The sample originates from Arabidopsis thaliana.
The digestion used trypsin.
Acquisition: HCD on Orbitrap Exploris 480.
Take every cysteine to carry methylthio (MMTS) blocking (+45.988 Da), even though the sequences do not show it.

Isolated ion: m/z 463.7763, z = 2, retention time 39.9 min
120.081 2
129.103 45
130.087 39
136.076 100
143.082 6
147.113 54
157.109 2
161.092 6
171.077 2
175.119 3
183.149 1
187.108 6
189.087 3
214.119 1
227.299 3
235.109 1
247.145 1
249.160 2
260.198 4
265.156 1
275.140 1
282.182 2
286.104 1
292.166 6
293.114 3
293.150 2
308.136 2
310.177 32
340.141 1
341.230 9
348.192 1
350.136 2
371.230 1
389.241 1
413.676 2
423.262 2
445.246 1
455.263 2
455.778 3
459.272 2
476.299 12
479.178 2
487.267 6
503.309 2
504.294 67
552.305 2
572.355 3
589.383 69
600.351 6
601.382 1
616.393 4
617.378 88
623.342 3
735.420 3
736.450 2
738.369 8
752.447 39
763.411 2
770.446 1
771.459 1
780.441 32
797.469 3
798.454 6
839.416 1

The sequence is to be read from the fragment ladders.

Neutral precursor mass: 925.538 Da, from m/z 463.7763 at charge 2+.

Take water plus a proton (19.018) as the start and read the y series from the C-terminus:
y1 147.113: +128.095 = K
y2 310.177: +163.064 = Y
y3 423.262: +113.085 = L/I
y 770.446: +347.184 = a gap of unknown composition
Mass difference, last y ion to MH+: 156.10 = R

With a proton (1.007) as the starting point, the b ladder from the N-terminus reads:
b 341.230: +340.223 = a gap of unknown composition
b 504.294: +163.064 = Y
b 617.378: +113.084 = L/I
b 780.441: +163.063 = Y
The whole peptide (MH+ - H2O) lies 128.09 above the last b ion, matching K

b 341.230 plus y 770.446 differs from the neutral mass plus two protons by 184.12 = a gap consistent with A + L/I

Combined: R[184.12]YLYK. These steps give only the mass of each gap. L = Leu or Ile.

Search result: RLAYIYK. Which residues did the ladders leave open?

184.12 = LA (calculated 184.121)
Peptide mass: 925.539 Da (calculated).

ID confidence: probable, 95%
Annotation: y1-18 (129.10); y1-17 (130.09); immonium Y (136.08); y1 (147.11); internal-AY (235.11); y2-18 (292.17); y2-17 (293.15); y2 (310.18); b3 (341.23); internal-LAY (348.19); y3 (423.26); p-17^2+ (455.26); a4 (476.30); b4-17 (487.27); b4 (504.29); a5 (589.38); b5-17 (600.35); b5 (617.38); a6 (752.45); b6-17 (763.41); y6 (770.45); b6 (780.44)